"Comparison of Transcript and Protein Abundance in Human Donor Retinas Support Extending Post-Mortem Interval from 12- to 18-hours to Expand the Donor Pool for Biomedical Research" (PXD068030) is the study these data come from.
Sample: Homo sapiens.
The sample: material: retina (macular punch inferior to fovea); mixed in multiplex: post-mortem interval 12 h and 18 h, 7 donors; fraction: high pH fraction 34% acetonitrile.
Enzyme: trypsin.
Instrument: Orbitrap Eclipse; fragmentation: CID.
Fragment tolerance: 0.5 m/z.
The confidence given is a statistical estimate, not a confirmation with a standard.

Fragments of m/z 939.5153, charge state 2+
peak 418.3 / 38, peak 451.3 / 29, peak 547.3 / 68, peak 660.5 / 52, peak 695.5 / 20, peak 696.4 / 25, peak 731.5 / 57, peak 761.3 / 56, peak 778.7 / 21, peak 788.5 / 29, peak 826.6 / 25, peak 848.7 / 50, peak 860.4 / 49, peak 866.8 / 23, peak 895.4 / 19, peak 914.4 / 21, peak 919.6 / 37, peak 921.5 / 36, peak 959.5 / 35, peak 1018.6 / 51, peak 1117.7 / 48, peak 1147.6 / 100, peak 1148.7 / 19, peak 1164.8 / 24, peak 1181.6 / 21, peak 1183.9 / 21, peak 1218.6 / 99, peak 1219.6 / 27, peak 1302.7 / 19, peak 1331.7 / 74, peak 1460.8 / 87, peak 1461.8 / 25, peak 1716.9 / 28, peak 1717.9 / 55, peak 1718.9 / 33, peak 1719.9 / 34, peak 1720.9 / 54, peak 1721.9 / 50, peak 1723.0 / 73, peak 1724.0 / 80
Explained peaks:
mz,ion
761.3,y7
860.4,y8 +V
959.5,y9 +V
1147.6,y11 +GM
1218.6,y12 +A
1331.7,y13 +I
1460.8,y14 +E
418.3,b1 +(tmtpro)-L
547.3,b2 +E
660.5,b3 +I
731.5,b4 +A
788.5,b5 +G
919.6,b6 +M
1018.6,b7 +V
1117.7,b8 +V
1302.7,b10 +GQ
1148.7,y11 iso1
1219.6,y12 iso1
1461.8,y14 iso1
Potential peptides:
- (tmtpro)-LEIAGMVVGQWAGSR	confident, 99%
PTMs: a TMTpro tag on the N-terminus; Elemental formula: C77[13C]7H137N21[15N]2O23S; Mass error: +0.3 ppm; Intensity explained: 57%; Bonds covered: 9 of 14; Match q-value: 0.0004; Species: Homo sapiens; Residues the ladder does not order: G9-Q10, W11-R15